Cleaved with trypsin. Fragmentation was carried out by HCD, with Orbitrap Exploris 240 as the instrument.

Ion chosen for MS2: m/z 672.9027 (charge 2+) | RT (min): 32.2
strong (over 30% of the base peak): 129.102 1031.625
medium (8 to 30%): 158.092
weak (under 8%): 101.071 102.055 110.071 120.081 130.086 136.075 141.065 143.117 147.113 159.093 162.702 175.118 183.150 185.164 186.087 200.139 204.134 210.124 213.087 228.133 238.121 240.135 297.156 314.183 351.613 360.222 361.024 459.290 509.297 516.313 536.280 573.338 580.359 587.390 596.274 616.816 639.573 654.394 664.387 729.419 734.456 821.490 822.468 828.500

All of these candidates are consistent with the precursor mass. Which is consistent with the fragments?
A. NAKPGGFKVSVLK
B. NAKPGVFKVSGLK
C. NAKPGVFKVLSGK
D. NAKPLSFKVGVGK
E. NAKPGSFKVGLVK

Choice D (NAKPLSFKVGVGK).

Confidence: very high
Fragment assignments: immonium F = 120.081 | y1-H2O = 129.102 | y1-NH3 = 130.086 | y1 = 147.113 | a2 = 158.092 | a2+i = 159.093 | b2 = 186.087 | y2 = 204.134 | b3-NH3 = 297.156 | b3 = 314.183 | y4 = 360.222 | y5 = 459.290 | y10(2+) = 516.313 | internal PLSFK = 573.338 | y11(2+) = 580.359 | y6 = 587.390 | precursor-NH3(2+) = 664.387 | y7 = 734.456 | y8 = 821.490 | y10 = 1031.625